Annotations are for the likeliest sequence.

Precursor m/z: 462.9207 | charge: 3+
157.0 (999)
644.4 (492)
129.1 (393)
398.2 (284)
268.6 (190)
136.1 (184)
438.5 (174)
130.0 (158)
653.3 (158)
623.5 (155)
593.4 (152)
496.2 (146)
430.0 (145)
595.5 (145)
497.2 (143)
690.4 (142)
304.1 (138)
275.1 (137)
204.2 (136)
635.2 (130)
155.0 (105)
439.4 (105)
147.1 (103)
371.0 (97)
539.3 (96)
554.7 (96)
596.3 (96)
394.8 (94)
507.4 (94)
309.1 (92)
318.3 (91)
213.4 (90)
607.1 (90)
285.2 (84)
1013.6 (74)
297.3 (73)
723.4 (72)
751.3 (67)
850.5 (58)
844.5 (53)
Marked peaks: 147.1 y1 +K, 204.2 y2 +G, 275.1 y3 +A, 653.3 y7, 539.3 y11^2, 644.4 y13^2 +PN, 430.0 y13^3, 129.1 y1-H2O, 850.5 a9, 318.3 b6^2 or y7-H2O^2, 136.1 imm(Y)
Peptide: VPNRAPVSGAYAGK 99%
PTMs: none | Formula: C61H99N19O18 | Mass error: -0.9 ppm | Bonds covered: 6 of 13 | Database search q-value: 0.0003 | Source protein: Centriolar coiled-coil protein of 110 kDa (Ccp110, Q7TSH4) | Position in protein: 980-993 | Organism: Mus musculus | Observed mass: 1385.740 Da | Stretches of unproven order: P2-N3, R4-V7, S8-Y11

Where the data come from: The material is from Mus musculus. Peptides were produced with trypsin as the protease. Instrument = Orbitrap Fusion; fragmentation = HCD. Fragment masses are of low resolution, good to about 0.5 m/z.